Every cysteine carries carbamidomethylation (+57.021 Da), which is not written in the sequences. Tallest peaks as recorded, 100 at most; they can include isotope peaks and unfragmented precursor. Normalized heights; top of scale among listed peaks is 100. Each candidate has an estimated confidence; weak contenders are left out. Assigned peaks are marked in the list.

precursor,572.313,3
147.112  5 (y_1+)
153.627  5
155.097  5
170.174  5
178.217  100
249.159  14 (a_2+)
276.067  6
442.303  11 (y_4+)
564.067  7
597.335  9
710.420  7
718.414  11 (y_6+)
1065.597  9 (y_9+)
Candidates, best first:
1. YIMK[GG]SFLFEPVVK - 90%
Modifications: a diglycine remnant of ubiquitin on K4; Theoretical neutral mass: 1713.9164 Da; Explained intensity: 26%; Bond coverage: 4 of 12; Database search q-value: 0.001; Protein's organism: Homo sapiens; Measured neutral mass: 1713.917 Da

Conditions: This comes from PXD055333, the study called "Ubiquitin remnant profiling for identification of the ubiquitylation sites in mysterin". The material is from Homo sapiens. Recorded for this sample: strain: HEK293T; material: cells; genotype: mysterin ATPase mutant (K2426A/K2775A) overexpression; extract: K-ε-GG ubiquitin remnant peptide enrichment. The protease used was trypsin. Instrument = Orbitrap Fusion Lumos; fragmentation = HCD.